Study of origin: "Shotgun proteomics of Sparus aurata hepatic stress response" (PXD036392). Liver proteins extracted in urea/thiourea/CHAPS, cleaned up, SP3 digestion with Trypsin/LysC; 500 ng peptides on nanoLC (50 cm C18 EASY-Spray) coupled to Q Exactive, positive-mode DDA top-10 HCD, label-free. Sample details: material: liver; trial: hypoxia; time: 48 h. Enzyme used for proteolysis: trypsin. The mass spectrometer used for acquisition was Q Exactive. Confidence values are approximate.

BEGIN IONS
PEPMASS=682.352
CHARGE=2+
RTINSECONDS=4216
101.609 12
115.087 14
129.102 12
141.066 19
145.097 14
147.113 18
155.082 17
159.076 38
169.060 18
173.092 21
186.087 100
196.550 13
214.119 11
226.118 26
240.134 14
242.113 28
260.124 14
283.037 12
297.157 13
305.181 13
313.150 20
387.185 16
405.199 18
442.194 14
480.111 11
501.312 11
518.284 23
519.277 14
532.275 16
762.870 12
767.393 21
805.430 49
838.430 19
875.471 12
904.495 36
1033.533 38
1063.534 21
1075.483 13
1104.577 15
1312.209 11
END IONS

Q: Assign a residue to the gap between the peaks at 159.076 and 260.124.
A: Spacing 101.048 -> threonine (T), residue mass 101.048.

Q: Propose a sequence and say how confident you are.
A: TGTAEVSSILEEK, 99%

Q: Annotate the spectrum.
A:
* 805.430 = y7
* 1033.533 = y9
* 159.076 = b2
* 904.495 = y8
* 242.113 = b3-18
* 518.284 = y4
* 173.092 = internal-TA
* 313.150 = b4-18
* 141.066 = b2-18
* 147.113 = y1
* 405.199 = y3
* 155.082 = internal-TA-18
* 387.185 = y3-18
* 1104.577 = y10
* 442.194 = b5-18
* 260.124 = b3
* 145.097 = internal-TA-28
* 129.102 = y1-18